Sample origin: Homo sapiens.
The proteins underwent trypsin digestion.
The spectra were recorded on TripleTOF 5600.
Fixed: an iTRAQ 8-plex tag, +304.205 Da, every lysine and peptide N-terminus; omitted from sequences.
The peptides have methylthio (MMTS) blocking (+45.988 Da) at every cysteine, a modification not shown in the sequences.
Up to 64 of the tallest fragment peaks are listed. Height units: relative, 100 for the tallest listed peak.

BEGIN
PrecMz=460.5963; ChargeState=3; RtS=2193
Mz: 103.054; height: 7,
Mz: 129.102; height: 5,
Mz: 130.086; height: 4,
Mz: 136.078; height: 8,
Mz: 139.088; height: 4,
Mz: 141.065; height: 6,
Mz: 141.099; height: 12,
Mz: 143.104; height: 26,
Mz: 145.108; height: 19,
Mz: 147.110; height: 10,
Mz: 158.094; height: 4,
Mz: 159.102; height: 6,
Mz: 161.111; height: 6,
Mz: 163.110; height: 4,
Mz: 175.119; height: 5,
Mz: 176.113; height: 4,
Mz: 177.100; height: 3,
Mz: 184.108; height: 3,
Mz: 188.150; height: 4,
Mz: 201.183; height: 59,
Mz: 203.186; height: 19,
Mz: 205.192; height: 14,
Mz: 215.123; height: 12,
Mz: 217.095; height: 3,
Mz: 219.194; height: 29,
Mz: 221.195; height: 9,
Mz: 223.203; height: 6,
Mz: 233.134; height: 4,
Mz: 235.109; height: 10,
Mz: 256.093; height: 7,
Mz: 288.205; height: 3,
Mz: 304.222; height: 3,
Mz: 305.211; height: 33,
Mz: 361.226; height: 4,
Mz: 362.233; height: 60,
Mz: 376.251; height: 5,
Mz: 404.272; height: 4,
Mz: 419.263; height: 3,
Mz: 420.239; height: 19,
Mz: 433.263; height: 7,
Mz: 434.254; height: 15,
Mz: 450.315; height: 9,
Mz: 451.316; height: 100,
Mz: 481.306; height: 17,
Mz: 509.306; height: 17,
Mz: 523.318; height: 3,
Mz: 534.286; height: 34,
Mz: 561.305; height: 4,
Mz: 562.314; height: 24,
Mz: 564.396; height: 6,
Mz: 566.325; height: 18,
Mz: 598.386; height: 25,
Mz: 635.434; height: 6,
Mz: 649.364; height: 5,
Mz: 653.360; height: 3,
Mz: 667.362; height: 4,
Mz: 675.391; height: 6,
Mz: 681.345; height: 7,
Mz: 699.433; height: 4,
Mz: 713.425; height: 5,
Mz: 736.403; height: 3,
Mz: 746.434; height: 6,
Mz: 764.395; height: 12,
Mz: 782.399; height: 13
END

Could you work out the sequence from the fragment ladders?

Converting the precursor at m/z 460.5963 (3+) to neutral mass gives 1378.767 Da.

The y ions, taken from the C-terminus, build up from water plus a proton (19.018):
y1 451.316: +432.298 = K(+304.21)
y2 598.386: +147.070 = F
y3 713.425: +115.039 = D
Mass difference, last y ion to MH+: 666.35 = a gap (residues unknown)

b ions, from the N-terminus, starting at a proton (1.007):
b1 362.233: +361.226 = G with the terminal +304.21
b2 509.306: +147.073 = F
b3 566.325: +57.019 = G
b4 667.362: +101.037 = T
b5 782.399: +115.037 = D
Interval from the last b ion to the full peptide (MH+ less H2O): 579.36 = a gap (could be F + K(+304.21), in either order)

The matched sequence, GFGTDFK, has a theoretical mass of 1378.771 Da.

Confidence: firm, 99%
Annotated peaks:
y1: 451.316
b1: 362.233
intact tag: 305.211
y2: 598.386
b3: 566.325
b2: 509.306
a2: 481.306
b5: 782.399
b5-H2O: 764.395
b4-H2O: 649.364
y3: 713.425
b4: 667.362